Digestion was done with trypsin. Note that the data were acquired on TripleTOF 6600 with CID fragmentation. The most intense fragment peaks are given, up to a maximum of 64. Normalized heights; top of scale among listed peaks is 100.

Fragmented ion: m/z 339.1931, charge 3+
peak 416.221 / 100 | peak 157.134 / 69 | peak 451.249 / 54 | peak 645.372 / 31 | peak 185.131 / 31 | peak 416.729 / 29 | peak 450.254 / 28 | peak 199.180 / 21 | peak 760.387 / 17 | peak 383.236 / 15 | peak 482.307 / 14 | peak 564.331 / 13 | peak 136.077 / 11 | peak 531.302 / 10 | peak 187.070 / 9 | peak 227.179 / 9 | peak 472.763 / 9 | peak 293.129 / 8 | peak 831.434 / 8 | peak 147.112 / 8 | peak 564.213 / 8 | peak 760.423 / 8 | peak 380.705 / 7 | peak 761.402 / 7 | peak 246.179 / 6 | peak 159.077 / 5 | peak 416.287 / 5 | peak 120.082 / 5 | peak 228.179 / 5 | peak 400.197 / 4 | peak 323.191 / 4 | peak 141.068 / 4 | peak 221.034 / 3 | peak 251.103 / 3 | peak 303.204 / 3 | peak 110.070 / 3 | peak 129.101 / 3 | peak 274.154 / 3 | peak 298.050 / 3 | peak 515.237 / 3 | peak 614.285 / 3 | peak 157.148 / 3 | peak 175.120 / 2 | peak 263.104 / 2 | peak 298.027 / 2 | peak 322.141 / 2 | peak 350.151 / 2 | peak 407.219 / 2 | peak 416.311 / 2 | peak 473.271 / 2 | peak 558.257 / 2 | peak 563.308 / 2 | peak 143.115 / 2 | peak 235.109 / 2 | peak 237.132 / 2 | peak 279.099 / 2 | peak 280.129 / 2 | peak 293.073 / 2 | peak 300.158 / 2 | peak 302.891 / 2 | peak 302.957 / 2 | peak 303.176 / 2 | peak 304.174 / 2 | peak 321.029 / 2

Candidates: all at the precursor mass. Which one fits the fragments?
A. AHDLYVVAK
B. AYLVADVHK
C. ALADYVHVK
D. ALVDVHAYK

The answer is C. Ion matches (b and y): 3 for A, 4 for B, 12 for C and 5 for D.

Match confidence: firm, 99%
Ions assigned: {"147.112": "y1", "246.179": "y2", "383.236": "y3", "482.307": "y4", "645.372": "y5", "323.191": "y5^2+", "760.387": "y6", "380.705": "y6^2+", "831.434": "y7", "416.221": "y7^2+", "472.763": "y8^2+", "185.131": "b2", "129.101": "y1-H2O", "407.219": "y7-H2O^2+", "157.134": "a2", "159.077": "internal AD-CO", "187.070": "internal AD", "237.132": "internal VH", "251.103": "internal DY-CO", "279.099": "internal DY", "400.197": "internal YVH", "110.070": "Imm-H", "136.077": "Imm-Y"}